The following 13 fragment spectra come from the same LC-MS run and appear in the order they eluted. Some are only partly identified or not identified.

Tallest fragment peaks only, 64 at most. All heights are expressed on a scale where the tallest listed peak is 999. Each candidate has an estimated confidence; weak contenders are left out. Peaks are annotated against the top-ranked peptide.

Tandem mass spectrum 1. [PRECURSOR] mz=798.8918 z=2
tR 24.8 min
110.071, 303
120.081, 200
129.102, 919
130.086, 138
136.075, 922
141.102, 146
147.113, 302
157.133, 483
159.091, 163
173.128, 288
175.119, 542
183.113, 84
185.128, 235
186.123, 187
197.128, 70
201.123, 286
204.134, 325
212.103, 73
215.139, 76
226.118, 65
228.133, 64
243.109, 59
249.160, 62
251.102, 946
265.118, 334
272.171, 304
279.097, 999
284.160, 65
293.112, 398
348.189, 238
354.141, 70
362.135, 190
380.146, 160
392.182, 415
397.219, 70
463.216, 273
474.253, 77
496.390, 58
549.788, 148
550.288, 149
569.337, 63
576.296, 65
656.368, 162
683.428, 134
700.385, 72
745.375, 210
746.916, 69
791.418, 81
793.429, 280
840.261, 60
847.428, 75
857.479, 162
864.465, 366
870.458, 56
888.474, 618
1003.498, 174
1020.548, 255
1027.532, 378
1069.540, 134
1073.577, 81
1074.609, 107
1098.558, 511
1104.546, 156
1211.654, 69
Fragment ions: y(1) +K at 147.113 | y(2) +G at 204.134 | y(4) +D[+57.0215]S at 463.216 | y(5) +L at 576.296 | y(7) +SK at 791.418 | y(8) +P at 888.474 | y(9) +D at 1003.498 | y(10) +T at 1104.546 | b(2) +YE at 293.112 | b(3) +S at 380.146 | y(1)-18 at 129.102 | y(1)-17 at 130.086 | y(2)-18 at 186.123 | y(8)-18 at 870.458 | b(3)-18 at 362.135 | a(2) at 265.118 | immonium Y at 136.075
Best hit: YESLTDPSKLD[+57.0215]SGK
Posterior probability: 35%

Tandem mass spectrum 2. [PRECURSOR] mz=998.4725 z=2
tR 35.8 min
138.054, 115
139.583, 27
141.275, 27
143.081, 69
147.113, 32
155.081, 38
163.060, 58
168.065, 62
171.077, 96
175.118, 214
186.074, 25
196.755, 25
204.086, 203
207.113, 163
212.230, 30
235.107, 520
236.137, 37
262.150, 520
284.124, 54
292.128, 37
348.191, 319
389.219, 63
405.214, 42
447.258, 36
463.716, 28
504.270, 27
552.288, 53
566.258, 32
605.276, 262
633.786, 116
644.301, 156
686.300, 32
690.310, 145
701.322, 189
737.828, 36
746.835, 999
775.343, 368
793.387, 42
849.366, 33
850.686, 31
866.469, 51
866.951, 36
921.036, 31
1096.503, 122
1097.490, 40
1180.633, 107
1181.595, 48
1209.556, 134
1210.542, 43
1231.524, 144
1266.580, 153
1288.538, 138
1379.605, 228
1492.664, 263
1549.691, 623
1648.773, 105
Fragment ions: y(1) +R at 175.118 | y(2) +S at 262.150 | y(6) at 644.301 | y(7) +G at 701.322 | y(11) at 1096.503 | y(12) +P[+15.9949] at 1209.556 | y(12)(2+) at 605.276 | y(13) +G at 1266.580 | y(13)(2+) at 633.786 | y(14) +P[+15.9949] at 1379.605 | y(14)(2+) at 690.310 | y(15) +P[+15.9949] at 1492.664 | y(15)(2+) at 746.835 | y(16) +G at 1549.691 | y(16)(2+) at 775.343 | y(17) +V at 1648.773 | b(2) +SF at 235.107 | b(3) +I at 348.191 | b(4) +V at 447.258 | y(15)-18(2+) at 737.828 | a(2) at 207.113 | internal GP[+15.9949]-28 at 143.081 | internal GP at 155.081 | internal GP[+15.9949] at 171.077 | internal GP[+15.9949]P[+15.9949] at 284.124 | internal P[+15.9949]P[+15.9949]GPQG at 566.258
Best hit: SFIVGP[+15.9949]P[+15.9949]GP[+15.9949]P[+15.9949]GPQGPP[+15.9949]GDSR
Posterior probability: 65%

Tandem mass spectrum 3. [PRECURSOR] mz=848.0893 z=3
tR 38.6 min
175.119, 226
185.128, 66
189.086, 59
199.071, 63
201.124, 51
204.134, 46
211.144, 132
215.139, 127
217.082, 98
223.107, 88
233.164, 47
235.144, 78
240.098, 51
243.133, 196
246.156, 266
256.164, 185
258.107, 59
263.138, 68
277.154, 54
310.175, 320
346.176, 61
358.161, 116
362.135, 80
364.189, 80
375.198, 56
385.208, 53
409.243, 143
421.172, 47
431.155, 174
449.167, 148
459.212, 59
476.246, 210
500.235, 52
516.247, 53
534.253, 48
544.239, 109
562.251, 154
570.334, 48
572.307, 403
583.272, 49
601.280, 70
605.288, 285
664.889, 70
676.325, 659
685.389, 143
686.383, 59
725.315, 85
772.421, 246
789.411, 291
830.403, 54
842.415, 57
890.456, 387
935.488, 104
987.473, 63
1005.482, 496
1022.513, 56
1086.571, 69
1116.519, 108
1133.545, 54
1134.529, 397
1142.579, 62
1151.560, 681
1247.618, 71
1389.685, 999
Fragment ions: y(1) +R at 175.119 | b(4) at 500.235
Best hit: LQEESQAASEQLRKFAEIFC[+57.0215]R with an M+2 precursor
Posterior probability: 30%
Other possibilities: LQ[+0.9840]EESQAASEQLRKFAEIFC[+57.0215]R with an M+1 precursor, 20%
The extra dalton could be deamidation or an isotope peak.

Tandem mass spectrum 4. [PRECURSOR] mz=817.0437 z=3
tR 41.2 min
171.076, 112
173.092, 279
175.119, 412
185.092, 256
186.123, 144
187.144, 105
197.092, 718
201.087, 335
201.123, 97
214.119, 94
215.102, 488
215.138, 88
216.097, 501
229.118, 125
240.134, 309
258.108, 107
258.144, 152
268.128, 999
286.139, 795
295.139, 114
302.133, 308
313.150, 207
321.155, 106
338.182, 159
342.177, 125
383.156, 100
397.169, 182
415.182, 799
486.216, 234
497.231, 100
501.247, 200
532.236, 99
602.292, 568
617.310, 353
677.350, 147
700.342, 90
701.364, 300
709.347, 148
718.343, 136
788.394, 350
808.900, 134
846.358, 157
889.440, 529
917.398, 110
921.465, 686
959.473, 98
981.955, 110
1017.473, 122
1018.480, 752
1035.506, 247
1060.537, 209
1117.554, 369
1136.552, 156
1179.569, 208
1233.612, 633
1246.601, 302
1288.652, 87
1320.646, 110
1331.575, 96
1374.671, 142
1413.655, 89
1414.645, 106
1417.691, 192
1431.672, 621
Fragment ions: nothing assigned
Best hit: no confident match

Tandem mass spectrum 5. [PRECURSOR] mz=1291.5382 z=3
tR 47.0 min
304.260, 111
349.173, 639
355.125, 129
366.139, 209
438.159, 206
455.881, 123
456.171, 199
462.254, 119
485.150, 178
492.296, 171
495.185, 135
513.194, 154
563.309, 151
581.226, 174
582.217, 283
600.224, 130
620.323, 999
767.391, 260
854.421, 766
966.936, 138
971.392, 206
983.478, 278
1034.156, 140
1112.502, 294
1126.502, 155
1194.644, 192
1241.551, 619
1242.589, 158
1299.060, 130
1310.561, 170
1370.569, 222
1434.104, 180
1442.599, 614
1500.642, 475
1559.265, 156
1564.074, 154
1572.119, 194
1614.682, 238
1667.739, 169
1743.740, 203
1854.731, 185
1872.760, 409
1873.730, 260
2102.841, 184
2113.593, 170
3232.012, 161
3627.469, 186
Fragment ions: y(3) +SDK at 349.173 | y(4) +L at 462.254 | y(5) +T at 563.309 | y(6) +G at 620.323 | y(7) +F at 767.391 | y(8) +S at 854.421 | y(9) +E at 983.478 | y(10) +E at 1112.502 | y(11) +E at 1241.551 | y(12) +E at 1370.569 | y(14) +DE at 1614.682 | y(15) +E at 1743.740 | y(26)(2+) at 1442.599 | y(29)(2+) +GSD at 1572.119 | b(13) at 1310.561 | b(19) at 1872.760 | y(16)-18 at 1854.731 | y(26)-17(2+) at 1434.104 | b(3)-17 at 355.125 | b(4)-17 at 456.171 | b(5)-17 at 513.194 | b(6)-17 at 600.224 | b(10)-18 at 971.392
Best hit: QENTGSLGSDPSHSN[+0.9840]STATQEEDEEEEESFGTLSDK
Posterior probability: 50%
Other possibilities: QENTGSLGSDPSHSNSTATQ[+0.9840]EEDEEEEESFGTLSDK, 30%
Positional isomers that this scan does not fully resolve.

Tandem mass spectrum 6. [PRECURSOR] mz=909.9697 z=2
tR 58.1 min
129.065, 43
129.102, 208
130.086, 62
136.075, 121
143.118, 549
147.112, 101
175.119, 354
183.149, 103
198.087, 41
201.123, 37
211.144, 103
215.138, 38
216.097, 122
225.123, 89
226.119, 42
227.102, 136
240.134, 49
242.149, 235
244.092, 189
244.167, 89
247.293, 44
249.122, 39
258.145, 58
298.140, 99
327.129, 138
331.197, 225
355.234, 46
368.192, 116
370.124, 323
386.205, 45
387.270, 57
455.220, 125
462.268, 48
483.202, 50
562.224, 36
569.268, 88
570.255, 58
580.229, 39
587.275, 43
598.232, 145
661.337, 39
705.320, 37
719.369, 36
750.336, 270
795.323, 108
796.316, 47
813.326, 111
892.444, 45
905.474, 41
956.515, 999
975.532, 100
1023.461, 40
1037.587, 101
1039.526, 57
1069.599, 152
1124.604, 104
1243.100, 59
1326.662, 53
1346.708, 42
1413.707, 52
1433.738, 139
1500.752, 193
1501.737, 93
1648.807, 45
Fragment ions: y(1) +R at 175.119 | y(3) +VL at 387.270 | y(8) at 956.515 | y(9) +I at 1069.599 | y(11) +NY at 1346.708 | y(12) +S at 1433.738 | y(14) +SQ at 1648.807 | b(2) +[+57.0215]-IS at 258.145 | b(3) +Q at 386.205 | b(5) +SN at 587.275 | b(6) +Y at 750.336 | b(2)-18 at 240.134 | b(3)-18 at 368.192 | b(4)-18 at 455.220 | b(5)-18 at 569.268 | b(5)-17 at 570.255 | a(1) at 143.118 | internal IP-28 at 183.149 | internal SQ-18 at 198.087 | internal IP at 211.144 | internal SQ at 216.097 | internal QD at 244.092 | immonium Y at 136.075
Best hit: [+57.0215]-ISQSNYIPTQQDVLR
Posterior probability: 90%
Modifications: carbamidomethylation on the N-terminus | Monoisotopic mass: 1817.9272 Da | Share of listed intensity explained: 52% | Organism: Homo sapiens | Stretches of unproven order: P8-D12, V13-L14

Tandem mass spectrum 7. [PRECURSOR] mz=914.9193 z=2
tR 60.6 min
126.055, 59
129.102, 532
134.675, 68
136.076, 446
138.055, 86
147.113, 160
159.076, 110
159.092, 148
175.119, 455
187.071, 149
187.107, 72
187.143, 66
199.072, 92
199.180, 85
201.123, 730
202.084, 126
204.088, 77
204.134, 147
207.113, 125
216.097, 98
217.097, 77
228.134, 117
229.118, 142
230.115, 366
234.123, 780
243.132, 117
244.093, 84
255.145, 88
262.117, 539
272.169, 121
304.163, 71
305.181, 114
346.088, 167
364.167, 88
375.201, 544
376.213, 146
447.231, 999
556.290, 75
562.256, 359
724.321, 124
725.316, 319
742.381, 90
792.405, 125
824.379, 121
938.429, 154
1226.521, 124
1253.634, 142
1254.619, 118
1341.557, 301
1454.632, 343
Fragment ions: y(1) +R at 175.119 | y(4) +SGQ at 447.231 | y(5) +N[+0.9840] at 562.256 | y(6) +Y at 725.316 | y(7) +V at 824.379 | y(8) +N at 938.429 | y(10) +QC[+57.0215] at 1226.521 | y(11) +D at 1341.557 | y(12) +L at 1454.632 | b(2) +NF at 262.117 | b(3) +I at 375.201 | a(2) at 234.123 | internal LD-28 at 201.123 | internal DQ-28 at 216.097 | internal LD at 229.118 | internal DQ at 244.093 | immonium Y at 136.076
Best hit: NFILDQC[+57.0215]NVYN[+0.9840]SGQR
Posterior probability: 95%
Modifications: carbamidomethylation on C7 and deamidation on N11 | Monoisotopic mass: 1827.8210 Da | Share of listed intensity explained: 61% | Organism: Homo sapiens | Stretches of unproven order: N1-F2, Q6-C7, S12-Q14

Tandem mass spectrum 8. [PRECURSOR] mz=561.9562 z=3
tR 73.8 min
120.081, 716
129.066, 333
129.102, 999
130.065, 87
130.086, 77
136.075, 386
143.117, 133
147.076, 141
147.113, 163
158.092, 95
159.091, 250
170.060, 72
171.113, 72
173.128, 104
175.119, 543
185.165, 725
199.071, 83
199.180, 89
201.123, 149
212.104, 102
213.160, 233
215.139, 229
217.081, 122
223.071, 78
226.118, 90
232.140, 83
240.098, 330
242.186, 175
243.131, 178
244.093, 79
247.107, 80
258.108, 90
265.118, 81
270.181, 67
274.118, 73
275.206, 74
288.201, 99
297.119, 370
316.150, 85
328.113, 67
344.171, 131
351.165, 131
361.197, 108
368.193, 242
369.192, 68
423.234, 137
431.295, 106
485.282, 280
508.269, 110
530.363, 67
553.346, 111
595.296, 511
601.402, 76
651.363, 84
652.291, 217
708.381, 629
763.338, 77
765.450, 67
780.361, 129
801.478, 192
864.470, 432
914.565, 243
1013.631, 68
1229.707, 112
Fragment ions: nothing assigned
Best hit: not identified

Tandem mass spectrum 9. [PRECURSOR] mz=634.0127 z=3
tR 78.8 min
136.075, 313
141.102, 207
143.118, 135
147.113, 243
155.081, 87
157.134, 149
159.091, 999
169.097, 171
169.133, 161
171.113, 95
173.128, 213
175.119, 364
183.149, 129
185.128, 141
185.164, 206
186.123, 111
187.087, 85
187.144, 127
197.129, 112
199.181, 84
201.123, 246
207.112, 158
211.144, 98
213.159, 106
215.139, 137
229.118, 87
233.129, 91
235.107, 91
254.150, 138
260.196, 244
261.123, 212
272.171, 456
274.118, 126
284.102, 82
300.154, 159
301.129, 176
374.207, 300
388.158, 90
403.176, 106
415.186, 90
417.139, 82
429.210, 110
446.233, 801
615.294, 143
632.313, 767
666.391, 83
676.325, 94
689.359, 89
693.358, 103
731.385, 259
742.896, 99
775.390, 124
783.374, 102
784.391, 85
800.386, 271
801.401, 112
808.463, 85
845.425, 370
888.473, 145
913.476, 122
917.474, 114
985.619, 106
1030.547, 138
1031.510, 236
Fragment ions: y(1) +K at 147.113 | y(2) +I at 260.196 | y(5) +DDW at 676.325 | y(6) +V at 775.390 | y(7) +L at 888.473 | b(1) +[+57.0215]-K at 186.123 | b(7) at 800.386 | b(8) +I at 913.476 | internal DDW at 417.139 | immonium W at 159.091
Best hit: [+57.0215]-KVQSDGQIVLVDDWIK
Posterior probability: 60%
Other possibilities: K[+57.0215]VQSDGQIVLVDDWIK, 15%
Positional isomers that this scan does not fully resolve.

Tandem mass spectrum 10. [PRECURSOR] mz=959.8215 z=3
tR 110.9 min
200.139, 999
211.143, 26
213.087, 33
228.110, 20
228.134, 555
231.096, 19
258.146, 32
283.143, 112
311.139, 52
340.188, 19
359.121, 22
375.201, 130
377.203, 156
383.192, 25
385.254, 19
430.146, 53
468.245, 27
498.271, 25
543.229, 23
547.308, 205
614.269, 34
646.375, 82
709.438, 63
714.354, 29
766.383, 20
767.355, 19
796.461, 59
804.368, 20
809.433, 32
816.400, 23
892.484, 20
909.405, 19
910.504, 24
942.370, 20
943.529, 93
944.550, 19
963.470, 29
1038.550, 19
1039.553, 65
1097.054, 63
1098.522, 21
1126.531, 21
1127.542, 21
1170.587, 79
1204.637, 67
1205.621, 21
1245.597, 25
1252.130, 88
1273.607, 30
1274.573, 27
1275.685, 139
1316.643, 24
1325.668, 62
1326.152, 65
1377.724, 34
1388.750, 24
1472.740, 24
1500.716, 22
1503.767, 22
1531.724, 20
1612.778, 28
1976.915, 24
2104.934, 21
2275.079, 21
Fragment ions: y(3) +TEK at 377.203 | y(5) +GI at 547.308 | y(6) +V at 646.375 | y(7) +Y at 809.433 | y(8) +T at 910.504 | y(9) +Q at 1038.550 | y(12) +PLE at 1377.724 | y(18)(2+) at 1039.553 | y(19)(2+) +D at 1097.054 | y(20)(2+) +F at 1170.587 | y(21)(2+) +Y at 1252.130 | y(22)(2+) +F at 1325.668 | b(2) +[+57.0215]-GL at 228.134 | b(3) +F at 375.201 | b(12) at 1500.716 | y(2)-18 at 258.146 | y(8)-18 at 892.484 | y(22)-18(2+) at 1316.643 | a(2) at 200.139 | a(12) at 1472.740 | internal PL at 211.143 | internal TE-18 at 213.087 | internal TE at 231.096 | internal FY-28 at 283.143 | internal FY at 311.139 | internal PLE at 340.188 | internal PLEQ at 468.245
Best hit: [+57.0215]-GLFYFDNSFRPVPLEQTYVGITEK
Posterior probability: 70%

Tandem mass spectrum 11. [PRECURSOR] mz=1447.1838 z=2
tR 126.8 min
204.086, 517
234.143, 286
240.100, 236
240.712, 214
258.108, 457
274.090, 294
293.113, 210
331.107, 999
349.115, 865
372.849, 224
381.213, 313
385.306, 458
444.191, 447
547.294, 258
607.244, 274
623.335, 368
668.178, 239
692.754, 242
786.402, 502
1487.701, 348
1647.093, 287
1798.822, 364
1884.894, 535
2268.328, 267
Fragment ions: y(2) +SK at 234.143 | y(3) +F at 381.213 | y(5) +EL at 623.335 | y(6) +Y at 786.402 | y(12) at 1487.701 | y(15) +SFY at 1884.894 | b(3) +SC[+57.0215]T at 349.115 | b(3)-18 at 331.107 | b(4)-18 at 444.191 | b(5)-18 at 607.244 | internal EQ at 258.108 | internal YE at 293.113
Best hit: SC[+57.0215]TLYVGNLSFYTTEEQIYELFSK with an M+1 precursor
Posterior probability: 85%
Other possibilities: SC[+57.0215]TLYVGN[+0.9840]LSFYTTEEQIYELFSK, 5%
The extra dalton could be deamidation or an isotope peak.
Modifications: carbamidomethylation on C2 | Monoisotopic mass: 2891.3575 Da | Share of listed intensity explained: 61% | Organism: Homo sapiens | Stretches of unproven order: S1-T3, L4-L9, S10-Y12, T13-I18, E20-L21, S23-K24

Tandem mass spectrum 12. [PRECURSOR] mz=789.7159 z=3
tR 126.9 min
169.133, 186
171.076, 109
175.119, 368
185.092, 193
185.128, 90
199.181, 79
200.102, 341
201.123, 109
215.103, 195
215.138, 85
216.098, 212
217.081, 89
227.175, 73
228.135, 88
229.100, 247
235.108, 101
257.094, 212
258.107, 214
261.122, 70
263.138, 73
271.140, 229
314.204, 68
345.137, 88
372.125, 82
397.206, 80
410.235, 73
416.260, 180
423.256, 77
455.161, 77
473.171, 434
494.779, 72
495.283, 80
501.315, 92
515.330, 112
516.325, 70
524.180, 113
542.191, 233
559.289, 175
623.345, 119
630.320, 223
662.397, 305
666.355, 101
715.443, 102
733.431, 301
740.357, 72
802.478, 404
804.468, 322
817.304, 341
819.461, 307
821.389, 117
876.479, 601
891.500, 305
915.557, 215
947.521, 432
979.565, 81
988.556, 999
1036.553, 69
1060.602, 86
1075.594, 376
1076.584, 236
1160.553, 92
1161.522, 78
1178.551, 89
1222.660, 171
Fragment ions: y(1) +R at 175.119 | y(3) +LQ at 416.260 | y(4) +V at 515.330 | y(5) +F at 662.397 | y(6) +A at 733.431 | y(7) +A at 804.468 | y(8) +S at 891.500 | y(9) +P at 988.556 | y(9)(2+) at 494.779 | y(10) +S at 1075.594 | y(11) +F at 1222.660 | b(2) +C[+39.9949]L at 257.094 | b(3) +D at 372.125 | b(4) +T at 473.171 | b(7) +SQE at 817.304 | b(4)-18 at 455.161 | b(5)-18 at 542.191 | a(2) at 229.100 | internal SP at 185.092 | internal LS at 201.123 | internal SQ at 216.098 | internal DT at 217.081 | internal FS at 235.108 | internal QE at 258.107 | y(9)(2+) iso1 at 495.283
Best hit: C[+39.9949]LDTSQELSGAFSPSAAFVLQR
Posterior probability: 75%

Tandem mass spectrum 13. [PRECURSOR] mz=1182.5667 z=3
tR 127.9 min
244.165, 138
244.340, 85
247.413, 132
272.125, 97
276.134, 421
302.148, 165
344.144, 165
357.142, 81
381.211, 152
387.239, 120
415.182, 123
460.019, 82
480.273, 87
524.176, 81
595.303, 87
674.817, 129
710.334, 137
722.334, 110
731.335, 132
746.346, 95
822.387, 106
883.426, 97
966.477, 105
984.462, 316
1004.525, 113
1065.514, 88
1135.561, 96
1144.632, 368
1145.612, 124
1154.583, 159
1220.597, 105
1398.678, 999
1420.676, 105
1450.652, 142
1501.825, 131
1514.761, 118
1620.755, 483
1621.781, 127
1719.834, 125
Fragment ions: y(3) +FSK at 381.211 | y(4) +V at 480.273 | y(5) +D at 595.303 | y(8) +SNS at 883.426 | y(9) +T at 984.462 | y(11) +GI at 1154.583 | y(13) +PF at 1398.678 | b(3) +DVE at 344.144 | b(11) at 1220.597 | b(12)(2+) +Q at 674.817 | b(13)(2+) +A at 710.334 | b(20)-17(2+) at 1065.514 | internal AAE at 272.125 | internal PFG at 302.148 | internal AIDD at 415.182
Best hit: DVESDSAKQFLQAAEAIDDIPFGITSNSDVFSK with an M+1 precursor
Posterior probability: 70%
Other possibilities: DVESDSAKQFLQ[+0.9840]AAEAIDDIPFGITSNSDVFSK, 10%
The extra dalton could be deamidation or an isotope peak.

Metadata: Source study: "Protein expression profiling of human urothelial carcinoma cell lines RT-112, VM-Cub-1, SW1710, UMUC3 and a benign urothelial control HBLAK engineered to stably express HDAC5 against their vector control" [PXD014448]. This sample is of Homo sapiens origin. Cells lysed in urea/thiourea/CHAPS buffer, proteins stacked in acrylamide gel, in-gel trypsin digestion; label-free LC-MS on Ultimate 3000 RSLC with 2 h gradient and Q Exactive Plus, data-dependent top10; MaxQuant LFQ. Sample conditions: strain: VM-CUB-1; material: cultured cells; genotype: empty vector control; health: urothelial carcinoma; medium: DMEM GlutaMAX with 10% fetal calf serum. The peptides result from digestion with trypsin. The method of fragmentation was HCD.